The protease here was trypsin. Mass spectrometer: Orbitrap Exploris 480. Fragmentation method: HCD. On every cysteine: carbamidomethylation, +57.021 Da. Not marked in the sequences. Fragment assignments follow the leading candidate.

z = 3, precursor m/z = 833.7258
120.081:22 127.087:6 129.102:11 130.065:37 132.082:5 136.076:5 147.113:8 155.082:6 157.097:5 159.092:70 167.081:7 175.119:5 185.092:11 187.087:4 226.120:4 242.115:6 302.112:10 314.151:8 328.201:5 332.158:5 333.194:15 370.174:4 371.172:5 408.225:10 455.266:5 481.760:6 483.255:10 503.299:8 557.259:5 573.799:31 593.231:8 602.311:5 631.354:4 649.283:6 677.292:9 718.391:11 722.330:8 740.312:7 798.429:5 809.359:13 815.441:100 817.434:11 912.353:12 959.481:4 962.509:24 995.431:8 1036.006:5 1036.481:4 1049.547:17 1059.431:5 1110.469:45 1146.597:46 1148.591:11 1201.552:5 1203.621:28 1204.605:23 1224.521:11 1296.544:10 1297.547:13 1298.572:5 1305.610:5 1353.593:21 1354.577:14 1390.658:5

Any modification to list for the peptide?
None to report.

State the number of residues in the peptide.
Number of residues: 21.

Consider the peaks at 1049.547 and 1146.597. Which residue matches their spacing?
A gap of 97.050 fits proline (P), residue mass 97.053.

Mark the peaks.
147.113 (y1 +K) | 333.194 (y2 +W) | 503.299 (y4 +GI) | 631.354 (y5 +Q) | 718.391 (y6 +S) | 815.441 (y7 +P) | 408.225 (y7++) | 962.509 (y8 +F) | 481.760 (y8++) | 1049.547 (y9 +S) | 1146.597 (y10 +P) | 573.799 (y10++) | 1203.621 (y11 +G) | 602.311 (y11++) | 328.201 (b3 +KAQ) | 722.330 (b6 +CSF) | 809.359 (b7 +S) | 995.431 (b8 +W) | 1110.469 (b9 +D) | 1296.544 (b10 +W) | 1353.593 (b11 +G) | 677.292 (b11++) | 129.102 (y1-H2O) | 798.429 (y7-NH3) | 557.259 (b5-H2O) | 127.087 (int GP-CO) | 155.082 (int GP) | 157.097 (int PS-CO) | 167.081 (int PS-H2O) | 185.092 (int PS) | 242.115 (int GPS) | 302.112 (int WD) | 370.174 (int PSQG) | 483.255 (int PSQGI) | 120.081 (immonium F) | 159.092 (immonium W) | 1297.547 (b10 M+1)

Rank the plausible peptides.
KAQCSFSWDWGPSFPSQGIWK
Estimated confidence: 99%

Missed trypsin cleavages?
1, namely after K1.

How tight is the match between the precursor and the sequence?
The theoretical m/z is 833.7232, which gives an error of +3.1 ppm.

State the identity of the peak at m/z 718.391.
It is y6 at m/z 718.391: the last 6 residues (SQGIWK), charge 1+.